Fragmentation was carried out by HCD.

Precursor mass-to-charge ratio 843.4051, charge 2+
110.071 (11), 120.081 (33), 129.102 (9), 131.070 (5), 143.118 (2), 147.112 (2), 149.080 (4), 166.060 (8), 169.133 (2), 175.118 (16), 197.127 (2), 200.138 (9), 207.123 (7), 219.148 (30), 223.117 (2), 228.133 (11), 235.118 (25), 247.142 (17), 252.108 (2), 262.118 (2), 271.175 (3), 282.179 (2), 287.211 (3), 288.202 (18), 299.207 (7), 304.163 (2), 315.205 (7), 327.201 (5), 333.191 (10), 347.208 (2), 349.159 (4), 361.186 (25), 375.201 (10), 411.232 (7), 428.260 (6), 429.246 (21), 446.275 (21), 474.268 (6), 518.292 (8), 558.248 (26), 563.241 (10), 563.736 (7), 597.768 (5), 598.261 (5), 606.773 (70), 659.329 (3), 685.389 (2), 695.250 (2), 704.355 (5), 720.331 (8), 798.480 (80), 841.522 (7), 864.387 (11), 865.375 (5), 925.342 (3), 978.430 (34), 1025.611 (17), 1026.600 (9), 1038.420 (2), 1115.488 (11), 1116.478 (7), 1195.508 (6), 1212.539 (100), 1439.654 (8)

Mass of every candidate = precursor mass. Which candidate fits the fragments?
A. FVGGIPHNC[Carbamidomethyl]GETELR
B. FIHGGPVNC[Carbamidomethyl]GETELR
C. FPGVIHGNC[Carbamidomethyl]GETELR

It's A: FVGGIPHNC[Carbamidomethyl]GETELR.

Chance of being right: 0.99
Identified fragments:
175.118 y1
288.202 y2
518.292 y4
704.355 y6
864.387 y7
978.430 y8
1115.488 y9
558.248 y9++
1212.539 y10
606.773 y10++
1439.654 y13
720.331 y13++
247.142 b2
304.163 b3
361.186 b4
474.268 b5
271.175 y2-NH3
1195.508 y10-NH3
597.768 y10-H2O++
598.261 y10-NH3++
219.148 a2
333.191 a4
446.275 a5
207.123 int(PH-CO)
228.133 int(GGI)
235.118 int(PH)
252.108 int(HN)
327.201 int(VGGI)
349.159 int(PHN)
695.250 int(PHNC[Carbamidomethyl]GE)
110.071 Imm-H
120.081 Imm-F